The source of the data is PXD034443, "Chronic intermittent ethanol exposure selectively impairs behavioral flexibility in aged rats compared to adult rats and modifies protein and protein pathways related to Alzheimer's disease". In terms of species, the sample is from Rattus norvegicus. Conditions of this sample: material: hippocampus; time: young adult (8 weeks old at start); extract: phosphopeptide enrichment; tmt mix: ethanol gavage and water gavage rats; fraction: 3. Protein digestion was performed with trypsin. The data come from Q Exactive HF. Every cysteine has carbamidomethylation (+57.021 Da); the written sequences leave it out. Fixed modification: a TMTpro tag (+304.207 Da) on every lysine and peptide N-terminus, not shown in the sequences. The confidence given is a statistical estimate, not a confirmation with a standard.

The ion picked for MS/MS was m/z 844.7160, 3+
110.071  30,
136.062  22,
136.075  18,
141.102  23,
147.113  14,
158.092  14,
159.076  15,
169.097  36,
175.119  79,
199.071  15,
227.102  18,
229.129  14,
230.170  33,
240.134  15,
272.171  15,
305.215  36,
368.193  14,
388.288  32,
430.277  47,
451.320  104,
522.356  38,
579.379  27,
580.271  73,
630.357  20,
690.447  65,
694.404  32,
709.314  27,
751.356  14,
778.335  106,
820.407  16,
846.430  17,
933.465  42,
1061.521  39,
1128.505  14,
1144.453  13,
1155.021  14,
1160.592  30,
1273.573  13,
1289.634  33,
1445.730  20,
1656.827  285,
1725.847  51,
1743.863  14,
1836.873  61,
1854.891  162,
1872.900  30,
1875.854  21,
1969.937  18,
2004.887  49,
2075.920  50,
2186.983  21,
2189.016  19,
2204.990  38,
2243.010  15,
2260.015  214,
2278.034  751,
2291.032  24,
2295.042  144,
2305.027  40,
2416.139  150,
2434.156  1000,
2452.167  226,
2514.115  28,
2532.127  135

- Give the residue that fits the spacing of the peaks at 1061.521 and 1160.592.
  Peak-to-peak difference 99.071; matches valine (V), residue mass 99.068.

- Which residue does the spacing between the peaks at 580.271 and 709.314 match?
  Difference 129.043, in line with glutamate (E) (residue mass 129.043).

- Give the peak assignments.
  158.092	y1-NH3
175.119	y1
229.129	y2-NH3
305.215	tag ion
430.277	y4
580.271	b2
630.357	y6
709.314	b3
751.356	b10-H3PO4²⁺
778.335	b4-H3PO4
820.407	y15-NH3²⁺
846.430	y8
933.465	y9
1061.521	y10
1160.592	y11
1289.634	y12
1445.730	y13
1656.827	y15
1725.847	y16-H3PO4
1854.891	y17-H3PO4
1875.854	b14-H3PO4
2004.887	b15-H3PO4
2075.920	b16-H3PO4
2189.016	b17-H3PO4
2532.127	prec

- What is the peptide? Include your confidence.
  1. CDES(ph)PNREVQSSEAEALAR, probability 99%